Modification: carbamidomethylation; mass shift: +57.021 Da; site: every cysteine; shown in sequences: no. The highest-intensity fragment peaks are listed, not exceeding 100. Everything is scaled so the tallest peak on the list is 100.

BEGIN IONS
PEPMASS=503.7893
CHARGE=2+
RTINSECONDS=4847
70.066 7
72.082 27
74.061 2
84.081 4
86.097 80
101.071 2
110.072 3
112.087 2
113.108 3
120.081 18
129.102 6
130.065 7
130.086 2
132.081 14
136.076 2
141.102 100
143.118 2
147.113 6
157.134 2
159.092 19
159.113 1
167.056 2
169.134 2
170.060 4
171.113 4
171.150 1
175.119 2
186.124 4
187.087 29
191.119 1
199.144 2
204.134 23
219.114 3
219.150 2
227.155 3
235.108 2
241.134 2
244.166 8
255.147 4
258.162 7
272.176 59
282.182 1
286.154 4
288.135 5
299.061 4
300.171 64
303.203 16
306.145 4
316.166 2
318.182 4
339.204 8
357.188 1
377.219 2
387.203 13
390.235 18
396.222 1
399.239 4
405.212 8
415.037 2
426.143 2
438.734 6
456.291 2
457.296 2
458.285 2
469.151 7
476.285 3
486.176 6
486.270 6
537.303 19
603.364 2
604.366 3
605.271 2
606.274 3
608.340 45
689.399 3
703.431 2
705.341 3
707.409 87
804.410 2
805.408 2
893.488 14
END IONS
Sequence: LWVAFSVGK, near certain
Mods: none | Calculated mass: 1005.5648 Da | Cleavages seen: 8 of 8 | Residues the ladder does not order: none
Matched peaks: 72.082 V immonium; 84.081 K-NH3 immonium; 86.097 L/I immonium; 120.081 F immonium; 129.102 y1-H2O; 130.086 y1-NH3; 143.118 int VA-CO; 147.113 y1; 159.092 W immonium; 171.113 int VA; 186.124 y2-H2O; 191.119 int AF-CO; 204.134 y2; 219.114 int AF; 235.108 int FS; 258.162 int WV-CO; 272.176 a2; 286.154 int WV; 288.135 int AFS-H2O; 300.171 b2; 303.203 y3; 306.145 int AFS; 318.182 int VAF; 390.235 y4; 399.239 b3; 405.212 int VAFS; 438.734 y8-NH3++; 537.303 y5; 608.340 y6; 689.399 y7-H2O; 707.409 y7; 893.488 y8

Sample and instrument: Biological source: Methylocystis hydrogenophila. Conditions of this sample: strain: SC2; material: cells. The proteins underwent trypsin digestion. Spectrometer: Q Exactive.